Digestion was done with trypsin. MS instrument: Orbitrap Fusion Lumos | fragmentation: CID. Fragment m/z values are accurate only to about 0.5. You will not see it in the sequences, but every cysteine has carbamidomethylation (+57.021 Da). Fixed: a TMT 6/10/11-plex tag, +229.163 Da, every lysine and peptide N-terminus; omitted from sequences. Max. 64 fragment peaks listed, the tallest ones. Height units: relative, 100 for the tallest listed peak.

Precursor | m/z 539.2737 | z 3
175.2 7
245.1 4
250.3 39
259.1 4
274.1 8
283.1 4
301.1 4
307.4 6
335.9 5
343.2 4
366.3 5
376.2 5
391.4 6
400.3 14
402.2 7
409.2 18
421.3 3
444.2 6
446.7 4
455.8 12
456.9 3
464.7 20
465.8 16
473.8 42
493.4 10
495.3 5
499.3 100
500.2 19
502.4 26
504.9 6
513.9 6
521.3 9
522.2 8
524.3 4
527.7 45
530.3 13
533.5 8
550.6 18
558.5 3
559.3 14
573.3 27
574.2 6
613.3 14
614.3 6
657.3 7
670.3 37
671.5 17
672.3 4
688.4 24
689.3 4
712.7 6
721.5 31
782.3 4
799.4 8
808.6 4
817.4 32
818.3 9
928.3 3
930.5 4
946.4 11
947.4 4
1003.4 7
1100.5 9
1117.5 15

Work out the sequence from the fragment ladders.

The precursor ion (m/z 539.2737, charge 3+) has a neutral mass of 1614.799 Da.

Stepping through the y ions from the C-terminus, beginning from water plus a proton (19.018):
y1 175.2: +156.2 = R
y2 274.1: +98.9 = V
y3 402.2: +128.1 = Q
y4 499.3: +97.1 = P
y5 613.3: +114.0 = N
y6 670.3: +57.0 = G
y7 799.4: +129.1 = E
From the final y ion to the whole peptide (MH+): 816.4 = residues not identified by this step

The b ions, taken from the N-terminus, build up from a proton (1.007):
b1 343.2: +342.2 = L/I with the terminal +229.16
b2 444.2: +101.0 = T
b3 573.3: +129.1 = E
b4 688.4: +115.1 = D
b5 817.4: +129.0 = E
b6 946.4: +129.0 = E
b7 1003.4: +57.0 = G
b8 1117.5: +114.1 = N

The peptide LTEDEEGNPQVR is the match, with a theoretical mass of 1614.805 Da. Telling L from I takes more than these masses.

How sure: 99%
Explained peaks: y1 (175.2); y2 (274.1); y3 (402.2); y4 (499.3); y4++ (250.3); y5 (613.3); y6 (670.3); y7 (799.4); y7++ (400.3); b1 (343.2); b2 (444.2); b3 (573.3); b4 (688.4); b5 (817.4); b5++ (409.2); b6 (946.4); b6++ (473.8); b7 (1003.4); b7++ (502.4); b8 (1117.5); b8++ (559.3); b11++ (721.5); y7-NH3 (782.3); y8-H2O++ (455.8); b7-H2O++ (493.4); b8-NH3 (1100.5); y8++ or b6-H2O++ (464.7); precursor-H2O+++ (533.5); y4 13C (500.2); b3 13C (574.2); y5 13C (614.3); y6 13C (671.5); b4 13C (689.3); b5 13C (818.3); b6 13C (947.4)